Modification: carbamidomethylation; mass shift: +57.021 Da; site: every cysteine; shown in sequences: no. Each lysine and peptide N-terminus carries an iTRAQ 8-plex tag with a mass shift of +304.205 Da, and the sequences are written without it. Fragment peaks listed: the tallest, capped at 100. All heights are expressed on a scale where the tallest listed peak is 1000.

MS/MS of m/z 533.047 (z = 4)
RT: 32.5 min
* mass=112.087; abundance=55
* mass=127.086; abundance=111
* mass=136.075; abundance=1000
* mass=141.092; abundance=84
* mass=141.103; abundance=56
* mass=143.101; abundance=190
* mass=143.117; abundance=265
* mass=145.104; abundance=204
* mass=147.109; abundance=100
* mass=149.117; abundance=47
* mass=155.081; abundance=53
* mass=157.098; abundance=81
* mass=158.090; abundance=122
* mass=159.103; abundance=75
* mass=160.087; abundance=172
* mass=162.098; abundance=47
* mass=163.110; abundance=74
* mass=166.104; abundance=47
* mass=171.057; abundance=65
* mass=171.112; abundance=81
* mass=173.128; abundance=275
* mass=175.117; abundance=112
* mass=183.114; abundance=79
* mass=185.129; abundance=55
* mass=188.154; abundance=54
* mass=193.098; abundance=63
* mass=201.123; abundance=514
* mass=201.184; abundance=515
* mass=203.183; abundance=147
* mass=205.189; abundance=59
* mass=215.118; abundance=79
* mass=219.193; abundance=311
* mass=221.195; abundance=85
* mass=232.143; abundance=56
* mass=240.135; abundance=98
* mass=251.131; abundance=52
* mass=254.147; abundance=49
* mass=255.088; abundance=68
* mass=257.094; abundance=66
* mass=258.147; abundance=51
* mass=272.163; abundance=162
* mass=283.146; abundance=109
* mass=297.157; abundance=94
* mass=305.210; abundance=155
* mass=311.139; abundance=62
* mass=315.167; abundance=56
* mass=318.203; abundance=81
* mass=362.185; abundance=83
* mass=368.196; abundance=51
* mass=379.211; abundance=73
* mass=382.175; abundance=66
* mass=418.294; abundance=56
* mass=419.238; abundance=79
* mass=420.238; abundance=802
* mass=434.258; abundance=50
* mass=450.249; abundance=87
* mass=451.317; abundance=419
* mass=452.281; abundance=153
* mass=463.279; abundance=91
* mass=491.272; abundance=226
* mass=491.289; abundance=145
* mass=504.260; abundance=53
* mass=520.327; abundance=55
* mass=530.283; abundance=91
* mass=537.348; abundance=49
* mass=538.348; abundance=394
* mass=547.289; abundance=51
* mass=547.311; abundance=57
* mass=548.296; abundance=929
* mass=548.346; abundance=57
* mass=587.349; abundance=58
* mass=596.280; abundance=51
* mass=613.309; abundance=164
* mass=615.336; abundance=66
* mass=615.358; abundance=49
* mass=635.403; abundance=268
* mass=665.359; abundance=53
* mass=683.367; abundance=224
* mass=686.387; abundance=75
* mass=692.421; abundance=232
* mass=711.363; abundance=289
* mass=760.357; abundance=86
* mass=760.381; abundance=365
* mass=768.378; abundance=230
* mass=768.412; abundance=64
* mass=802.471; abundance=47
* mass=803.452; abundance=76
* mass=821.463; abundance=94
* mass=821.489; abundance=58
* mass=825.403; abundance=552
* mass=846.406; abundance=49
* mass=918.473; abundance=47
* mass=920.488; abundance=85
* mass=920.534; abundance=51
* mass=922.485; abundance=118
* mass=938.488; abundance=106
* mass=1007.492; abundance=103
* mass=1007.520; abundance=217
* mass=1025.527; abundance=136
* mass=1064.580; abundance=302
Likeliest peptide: DAGYGGISLAVEGPSK - confident
Modified residues: only the fixed ones
Intensity explained: 56%
Bond coverage: 14 of 15
Taxon: Mus musculus
Neutral mass: 2128.159 Da
Order taken from the database: L9-A10
Explained peaks:
  451.317 y1+
  538.348 y2+
  635.403 y3+
  318.203 y3++
  692.421 y4+
  821.463 y5+
  920.534 y6+
  420.238 b1+
  491.272 b2+
  548.296 b3+
  711.363 b4+
  768.378 b5+
  825.403 b6+
  938.488 b7+
  1025.527 b8+
  803.452 y5-H2O+
  587.349 y9-H2O++
  530.283 b3-H2O+
  920.488 b7-H2O+
  1007.520 b8-H2O+
  463.279 a2+
  683.367 a4+
  127.086 internal GP-CO
  143.117 internal GI-CO
  155.081 internal GP
  171.112 internal GI
  173.128 internal IS-CO
  183.114 internal IS-H2O
  185.129 internal LA
  201.123 internal IS
  315.167 internal GGIS
  136.075 imm(Y)
  305.210 intact tag

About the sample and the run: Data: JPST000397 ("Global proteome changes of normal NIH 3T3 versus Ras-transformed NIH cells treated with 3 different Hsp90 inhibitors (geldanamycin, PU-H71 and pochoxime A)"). The sample is from Mus musculus. Digestion was done with trypsin. Which instrument? TripleTOF 5600.